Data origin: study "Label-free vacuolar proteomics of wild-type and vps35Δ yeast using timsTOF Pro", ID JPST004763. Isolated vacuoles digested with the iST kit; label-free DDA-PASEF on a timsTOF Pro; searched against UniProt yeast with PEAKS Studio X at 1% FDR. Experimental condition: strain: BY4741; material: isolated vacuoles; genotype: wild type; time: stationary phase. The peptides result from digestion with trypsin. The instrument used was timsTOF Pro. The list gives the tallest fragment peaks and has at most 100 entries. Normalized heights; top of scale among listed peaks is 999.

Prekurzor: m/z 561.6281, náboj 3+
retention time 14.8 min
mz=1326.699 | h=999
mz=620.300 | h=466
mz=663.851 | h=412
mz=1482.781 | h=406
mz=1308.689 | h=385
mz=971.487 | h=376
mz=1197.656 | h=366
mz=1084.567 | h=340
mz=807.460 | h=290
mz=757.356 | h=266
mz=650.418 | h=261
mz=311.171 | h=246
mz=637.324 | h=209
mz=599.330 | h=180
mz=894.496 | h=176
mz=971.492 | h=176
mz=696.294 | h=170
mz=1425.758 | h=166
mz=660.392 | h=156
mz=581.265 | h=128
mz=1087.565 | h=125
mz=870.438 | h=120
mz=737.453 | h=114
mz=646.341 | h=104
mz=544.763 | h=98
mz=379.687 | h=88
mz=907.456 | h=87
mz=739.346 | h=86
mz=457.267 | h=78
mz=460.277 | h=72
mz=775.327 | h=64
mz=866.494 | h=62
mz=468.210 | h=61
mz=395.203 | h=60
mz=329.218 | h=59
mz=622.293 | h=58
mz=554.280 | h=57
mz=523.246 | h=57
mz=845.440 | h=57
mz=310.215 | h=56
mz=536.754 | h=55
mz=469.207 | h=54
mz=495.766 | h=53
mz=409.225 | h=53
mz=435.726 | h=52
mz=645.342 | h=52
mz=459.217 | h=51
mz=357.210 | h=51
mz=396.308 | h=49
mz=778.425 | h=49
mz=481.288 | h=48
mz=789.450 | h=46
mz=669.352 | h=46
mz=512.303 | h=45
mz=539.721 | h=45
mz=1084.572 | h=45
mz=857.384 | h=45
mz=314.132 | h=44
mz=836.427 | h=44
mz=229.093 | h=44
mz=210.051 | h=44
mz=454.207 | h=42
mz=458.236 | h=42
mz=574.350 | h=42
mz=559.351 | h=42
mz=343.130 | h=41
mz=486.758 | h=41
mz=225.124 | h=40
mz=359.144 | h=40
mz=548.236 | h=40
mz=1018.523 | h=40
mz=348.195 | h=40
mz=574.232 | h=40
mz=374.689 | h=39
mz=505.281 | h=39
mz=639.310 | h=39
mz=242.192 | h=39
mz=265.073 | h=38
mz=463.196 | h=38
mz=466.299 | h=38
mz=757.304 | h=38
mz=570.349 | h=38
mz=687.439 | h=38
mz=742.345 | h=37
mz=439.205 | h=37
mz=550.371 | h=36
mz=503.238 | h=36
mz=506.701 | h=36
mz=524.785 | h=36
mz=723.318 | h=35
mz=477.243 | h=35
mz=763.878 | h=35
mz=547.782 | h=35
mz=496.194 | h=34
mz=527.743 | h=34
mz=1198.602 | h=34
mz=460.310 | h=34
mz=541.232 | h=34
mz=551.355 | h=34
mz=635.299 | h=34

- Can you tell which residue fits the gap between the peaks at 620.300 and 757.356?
  The difference is 137.056, which corresponds to histidine (H), residue mass 137.059.

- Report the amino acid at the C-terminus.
  Lysine, i.e. K.

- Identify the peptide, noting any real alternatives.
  {"EAGVELITLHGSQNSK": "confident"}

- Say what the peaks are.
  int. LHGS 395.203, y8++ 435.726, int. ELIT 457.267, y4-H2O 458.236, y4-NH3 459.217, b5-H2O 468.210, y9-H2O++ 477.243, y11++ 599.330, y6 620.300, y12++ 663.851, y7-H2O 739.346, y7 757.356, y8 870.438, y9 971.492, y10 1084.572, y11 1197.656, y12-H2O 1308.689, y12 1326.699, y13 1425.758, y14 1482.781

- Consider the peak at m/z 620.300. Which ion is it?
  m/z 620.300, ion y6, the last 6 residues (GSQNSK), charge 1+.

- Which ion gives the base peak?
  mz=1326.699; ion=y12; description=the last 12 residues (ELITLHGSQNSK), charge 1+